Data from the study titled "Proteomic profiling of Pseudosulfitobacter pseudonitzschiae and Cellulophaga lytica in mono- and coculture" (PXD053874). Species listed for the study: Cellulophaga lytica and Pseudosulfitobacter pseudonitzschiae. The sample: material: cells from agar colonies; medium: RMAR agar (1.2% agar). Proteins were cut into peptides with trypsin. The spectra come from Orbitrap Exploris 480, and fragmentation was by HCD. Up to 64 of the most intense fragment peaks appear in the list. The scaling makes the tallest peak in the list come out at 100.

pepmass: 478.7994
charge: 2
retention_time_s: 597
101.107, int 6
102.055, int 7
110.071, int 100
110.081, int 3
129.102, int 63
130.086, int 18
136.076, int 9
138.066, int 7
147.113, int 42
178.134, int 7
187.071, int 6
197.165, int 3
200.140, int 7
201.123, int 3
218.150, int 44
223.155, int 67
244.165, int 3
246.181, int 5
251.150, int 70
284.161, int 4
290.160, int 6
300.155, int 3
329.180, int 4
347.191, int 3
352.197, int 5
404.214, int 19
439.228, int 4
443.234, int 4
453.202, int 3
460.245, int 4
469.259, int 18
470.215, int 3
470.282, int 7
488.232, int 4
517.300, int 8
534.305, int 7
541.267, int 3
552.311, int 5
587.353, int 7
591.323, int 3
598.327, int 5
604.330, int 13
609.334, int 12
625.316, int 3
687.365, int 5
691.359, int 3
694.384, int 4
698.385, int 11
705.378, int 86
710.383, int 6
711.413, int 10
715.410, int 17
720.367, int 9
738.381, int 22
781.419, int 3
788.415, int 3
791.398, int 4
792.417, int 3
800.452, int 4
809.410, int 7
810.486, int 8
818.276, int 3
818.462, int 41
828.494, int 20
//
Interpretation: KLQGNGLVK (99%)
Mods: none
Precursor error: +2.9 ppm
Explained intensity: 25%
From protein: 3,4-dihydroxy-2-butanone 4-phosphate synthase (ribB, F0RDB2)
Neutral mass: 955.584 Da
Fragment ions:
147.113: y1
246.181: y2
587.353: y6
715.410: y7
828.494: y8
598.327: b6
711.413: b7
810.486: b8
129.102: y1-H2O
130.086: y1-NH3
698.385: y7-NH3
694.384: b7-NH3
101.107: a1
470.282: parent-NH3^2
Probable co-eluting peptide: HLTSIGEAK/2 at m/z 478.26, with y2 218.150, b2 251.150, y3 347.191, b3 352.197, y4 404.214, b4 439.228, y5 517.300, b5 552.311, y6 604.330, b6 609.334, y7 705.378, b7 738.381, b8 809.410, y8 818.462